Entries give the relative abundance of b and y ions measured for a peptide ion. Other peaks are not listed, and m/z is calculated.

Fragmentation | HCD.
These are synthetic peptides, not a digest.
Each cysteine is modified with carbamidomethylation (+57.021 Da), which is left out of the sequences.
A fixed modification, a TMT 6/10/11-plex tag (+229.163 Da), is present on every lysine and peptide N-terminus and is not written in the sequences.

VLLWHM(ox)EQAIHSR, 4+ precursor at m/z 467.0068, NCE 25
> 175.119   8 y1
> 200.109   32 y3++
> 256.651   7 y4++
> 262.151   26 y2
> 292.169   3 y5++
> 329.239   6 b1
> 356.198   2 y6++
> 375.514   21 y9+++
> 399.210   100 y3
> 420.720   3 y7++
> 437.540   5 y10+++
> 439.776   18 b5++
> 442.323   25 b2
> 494.237   22 y8++
> 512.294   18 y4
> 513.294   12 b6++
> 535.292   3 b11+++
> 555.407   54 b3
> 562.767   30 y9++
> 577.815   18 b7++
> 583.331   13 y5
> 641.844   42 b8++
> 655.807   5 y10++
> 677.363   69 b9++
> 711.390   5 y6
> 733.905   9 b10++
> 741.486   22 b4
> 768.891   3 y12++
> 840.432   5 y7
> 878.545   2 b5
> 987.468   2 y8

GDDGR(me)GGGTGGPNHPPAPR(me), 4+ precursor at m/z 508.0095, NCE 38
> 189.135   5 y1
> 227.642   9 y4++
> 276.169   46 y5++
> 286.187   4 y2
> 287.192   2 b1
> 344.698   2 y6++
> 357.224   4 y3
> 372.696   1 b5++
> 401.206   1 b6++
> 402.219   7 b2
> 454.277   67 y4
> 458.228   1 b8++
> 493.569   6 b14+++
> 504.931   3 y16+++
> 517.246   21 b3
> 525.920   1 b15+++
> 537.262   6 b10++
> 551.330   80 y5
> 565.773   46 b11++
> 574.267   1 b4
> 614.299   9 b12++
> 614.813   3 y13++
> 671.321   100 b13++
> 688.389   2 y6
> 739.850   7 b14++
> 1130.539   1 b11
> 1341.635   2 b13

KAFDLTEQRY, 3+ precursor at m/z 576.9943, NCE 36
> 182.081   4 y1
> 294.218   9 b1++
> 329.736   8 b2++
> 338.182   2 y2
> 403.270   8 b3++
> 460.784   100 b4++
> 466.241   34 y3
> 517.326   25 b5++
> 567.850   31 b6++
> 587.428   2 b1
> 595.283   4 y4
> 632.371   48 b7++
> 696.400   12 b8++
> 809.415   37 y6
> 920.561   3 b4
> 924.442   9 y7
> 1033.645   1 b5
> 1071.510   6 y8
> 1142.548   9 y9
> 1263.735   2 b7

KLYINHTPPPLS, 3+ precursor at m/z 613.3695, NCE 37
> 106.050   1 y1
> 110.071   45 immonium H
> 219.134   3 y2
> 294.218   3 b1++
> 316.187   19 y3
> 350.760   6 b2++
> 413.239   71 y4
> 432.291   23 b3++
> 488.833   19 b4++
> 510.292   31 y5
> 545.855   100 b5++
> 587.428   6 b1
> 614.384   29 b6++
> 664.908   8 b7++
> 700.512   4 b2
> 863.576   6 b3
> 976.660   4 b4
> 1090.703   12 b5